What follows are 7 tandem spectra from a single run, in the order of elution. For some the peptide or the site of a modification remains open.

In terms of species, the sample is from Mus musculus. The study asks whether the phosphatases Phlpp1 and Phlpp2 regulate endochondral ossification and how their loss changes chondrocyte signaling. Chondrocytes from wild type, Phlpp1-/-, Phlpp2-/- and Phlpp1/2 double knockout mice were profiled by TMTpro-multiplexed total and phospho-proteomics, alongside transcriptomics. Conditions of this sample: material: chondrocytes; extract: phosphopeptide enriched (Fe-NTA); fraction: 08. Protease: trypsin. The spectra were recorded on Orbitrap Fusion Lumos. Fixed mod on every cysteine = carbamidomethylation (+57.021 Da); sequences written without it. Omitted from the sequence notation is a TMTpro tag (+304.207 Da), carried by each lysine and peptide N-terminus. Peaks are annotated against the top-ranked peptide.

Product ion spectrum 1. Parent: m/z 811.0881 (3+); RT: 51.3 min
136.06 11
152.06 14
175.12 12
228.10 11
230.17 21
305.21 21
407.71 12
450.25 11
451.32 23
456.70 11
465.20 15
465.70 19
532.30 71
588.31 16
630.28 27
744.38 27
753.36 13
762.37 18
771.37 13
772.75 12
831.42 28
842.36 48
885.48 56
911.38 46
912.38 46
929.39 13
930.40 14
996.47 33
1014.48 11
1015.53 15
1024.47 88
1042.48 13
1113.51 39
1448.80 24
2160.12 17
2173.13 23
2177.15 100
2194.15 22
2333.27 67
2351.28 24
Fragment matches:
175.12 → y1
588.31 → y6
885.48 → y9
1448.80 → b9-H3PO4
305.21 → cleaved tag
Plausible peptides:
* QKEGAEGAS[+79.9663]PSLSAAPSR - toss-up

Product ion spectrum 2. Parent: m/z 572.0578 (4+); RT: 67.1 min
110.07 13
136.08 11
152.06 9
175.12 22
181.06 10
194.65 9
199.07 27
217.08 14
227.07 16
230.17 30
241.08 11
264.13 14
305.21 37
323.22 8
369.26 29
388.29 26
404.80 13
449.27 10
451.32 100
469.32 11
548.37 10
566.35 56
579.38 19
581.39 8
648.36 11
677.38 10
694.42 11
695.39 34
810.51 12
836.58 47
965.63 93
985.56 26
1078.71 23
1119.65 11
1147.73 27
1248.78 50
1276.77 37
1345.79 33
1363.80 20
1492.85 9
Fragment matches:
451.32 → y1
566.35 → y2
695.39 → y3
369.26 → b1++
836.58 → b2
965.63 → b3
1078.71 → b4
677.38 → y3-H2O
1147.73 → b5-H3PO4
1276.77 → b6-H3PO4
1363.80 → b7-H3PO4
1492.85 → b8-H3PO4
199.07 → int(ES-H2O)
217.08 → int(ES)
305.21 → cleaved tag
Plausible peptides:
* KVELS[+79.9663]ESEEDK - likely
* KVELSES[+79.9663]EEDK - long shot
The site of the modification is ambiguous.

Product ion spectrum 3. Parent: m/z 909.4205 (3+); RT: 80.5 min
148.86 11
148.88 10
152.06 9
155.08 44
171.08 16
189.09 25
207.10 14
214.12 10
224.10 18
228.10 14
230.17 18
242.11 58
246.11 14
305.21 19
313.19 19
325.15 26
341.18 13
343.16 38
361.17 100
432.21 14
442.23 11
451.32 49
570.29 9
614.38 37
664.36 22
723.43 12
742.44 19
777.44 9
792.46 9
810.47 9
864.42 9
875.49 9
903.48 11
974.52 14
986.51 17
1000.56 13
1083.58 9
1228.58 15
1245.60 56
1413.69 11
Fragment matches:
451.32 → y1
614.38 → y2
742.44 → y3
986.51 → y5
664.36 → b4
777.44 → b5
903.48 → b7-H3PO4
974.52 → b8-H3PO4
228.10 → int(ASS-H2O)
246.11 → int(ASS)
305.21 → cleaved tag
Plausible peptides:
* TGSNIS[+79.9663]GASSDVS[+79.9663]LDEQYK - long shot
* TGSNIS[+79.9663]GAS[+79.9663]SDVSLDEQYK - long shot
* TGSNIS[+79.9663]GASS[+79.9663]DVSLDEQYK - long shot
The site of the modification is ambiguous.

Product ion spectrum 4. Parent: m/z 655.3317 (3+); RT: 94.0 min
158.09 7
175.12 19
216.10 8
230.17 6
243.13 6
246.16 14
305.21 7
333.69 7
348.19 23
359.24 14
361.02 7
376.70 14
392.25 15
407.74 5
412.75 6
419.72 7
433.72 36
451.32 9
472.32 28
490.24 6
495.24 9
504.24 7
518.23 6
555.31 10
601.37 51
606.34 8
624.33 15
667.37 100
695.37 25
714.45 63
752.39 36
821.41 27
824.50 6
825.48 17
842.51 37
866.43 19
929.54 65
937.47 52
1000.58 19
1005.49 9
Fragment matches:
175.12 → y1
246.16 → y2
359.24 → y3
472.32 → y4
601.37 → y5
714.45 → y6
842.51 → y7
929.54 → y8
1000.58 → y9
392.25 → b1
555.31 → b2
158.09 → y1-NH3
824.50 → y7-H2O
825.48 → y7-NH3
412.75 → y7-H2O++
624.33 → b3-H3PO4
695.37 → b4-H3PO4
752.39 → b5-H3PO4
866.43 → b6-H3PO4
937.47 → b7-H3PO4
216.10 → int(SQ)
243.13 → int(LE)
305.21 → cleaved tag
Plausible peptides:
* SYS[+79.9663]AGNASQLELLAR - near certain

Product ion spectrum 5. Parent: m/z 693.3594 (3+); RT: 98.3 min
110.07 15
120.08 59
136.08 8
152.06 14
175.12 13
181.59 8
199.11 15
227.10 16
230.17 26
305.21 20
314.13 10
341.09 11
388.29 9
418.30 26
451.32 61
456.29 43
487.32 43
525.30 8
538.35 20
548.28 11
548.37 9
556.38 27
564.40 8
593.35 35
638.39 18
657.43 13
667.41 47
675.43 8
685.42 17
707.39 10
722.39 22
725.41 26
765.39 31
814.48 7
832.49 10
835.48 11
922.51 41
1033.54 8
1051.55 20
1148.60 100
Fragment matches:
175.12 → y1
456.29 → y4
593.35 → y5
722.39 → y6
835.48 → y7
922.51 → y8
1051.55 → y9
1148.60 → y10
418.30 → b1
1033.54 → y9-H2O
487.32 → b2-H3PO4
685.42 → b4-H3PO4
765.39 → b4-H2O
832.49 → b5-H3PO4
199.11 → int(PT)
227.10 → int(PE)
314.13 → int(PES)
110.07 → imm(H)
120.08 → imm(F)
305.21 → cleaved tag
Plausible peptides:
* LS[+79.9663]PTFPESIEHPLAR - near certain

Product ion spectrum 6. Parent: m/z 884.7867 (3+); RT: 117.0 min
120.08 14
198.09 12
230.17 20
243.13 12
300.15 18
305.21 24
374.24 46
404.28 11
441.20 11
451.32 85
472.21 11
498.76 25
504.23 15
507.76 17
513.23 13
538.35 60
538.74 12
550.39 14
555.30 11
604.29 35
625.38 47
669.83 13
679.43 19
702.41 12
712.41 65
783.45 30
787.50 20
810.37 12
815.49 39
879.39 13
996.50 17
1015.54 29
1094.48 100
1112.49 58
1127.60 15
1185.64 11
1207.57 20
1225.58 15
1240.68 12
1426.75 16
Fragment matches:
451.32 → y1
538.35 → y2
625.38 → y3
712.41 → y4
783.45 → y5
1015.54 → y7
1185.64 → y9
472.21 → b1
810.37 → b5
1112.49 → b8
1225.58 → b9
879.39 → b6-H2O
1094.48 → b8-H2O
1127.60 → b9-H3PO4
1207.57 → b9-H2O
1240.68 → b10-H3PO4
1426.75 → b12-H3PO4
243.13 → int(LE)
300.15 → int(LEG)
305.21 → cleaved tag
Plausible peptides:
* S[+79.9663]PPSGSQSLLEGIMTASSSK - near certain

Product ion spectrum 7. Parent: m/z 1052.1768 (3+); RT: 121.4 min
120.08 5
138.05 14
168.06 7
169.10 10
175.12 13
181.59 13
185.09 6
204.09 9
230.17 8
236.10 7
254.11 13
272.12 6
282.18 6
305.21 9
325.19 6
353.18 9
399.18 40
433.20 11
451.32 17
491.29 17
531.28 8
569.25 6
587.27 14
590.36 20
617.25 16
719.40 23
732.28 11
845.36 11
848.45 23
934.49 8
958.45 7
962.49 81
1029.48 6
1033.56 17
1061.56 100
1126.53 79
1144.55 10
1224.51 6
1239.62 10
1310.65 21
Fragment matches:
175.12 → y1
433.20 → y3
1224.51 → y10
491.29 → b1
590.36 → b2
719.40 → b3
848.45 → b4
962.49 → b5
1061.56 → b6
617.25 → y5-H3PO4
732.28 → y6-H3PO4
845.36 → y7-H3PO4
958.45 → y8-H3PO4
1029.48 → y9-H3PO4
1126.53 → y10-H3PO4
1239.62 → y11-H3PO4
1310.65 → y12-H3PO4
934.49 → a5
1033.56 → a6
169.10 → int(PA)
185.09 → int(PS)
254.11 → int(PSS-H2O)
272.12 → int(PSS)
282.18 → int(ALP)
587.27 → int(PSSVTD)
305.21 → cleaved tag
Plausible peptides:
* WVEENVPSSVTDVALPALLDS[+79.9663]DEER - near certain